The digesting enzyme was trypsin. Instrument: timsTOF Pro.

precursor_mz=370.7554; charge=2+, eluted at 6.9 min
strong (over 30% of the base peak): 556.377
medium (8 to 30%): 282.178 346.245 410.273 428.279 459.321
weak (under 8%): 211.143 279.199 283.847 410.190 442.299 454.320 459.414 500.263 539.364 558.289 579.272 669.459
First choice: ALPLAKK - very high, 98%
Mods: none
Elemental formula: C35H65N9O8
Calculated mass: 739.4956 Da
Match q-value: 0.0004
Measured neutral mass: 739.496 Da
Stretches of unproven order: A5-K7
Assignments: [(211.14, "int. LP"), (282.18, "b3+"), (346.25, "y3+"), (410.27, "int. PLAK"), (442.30, "y4-NH3+"), (459.32, "y4+"), (556.38, "y5+"), (669.46, "y6+")]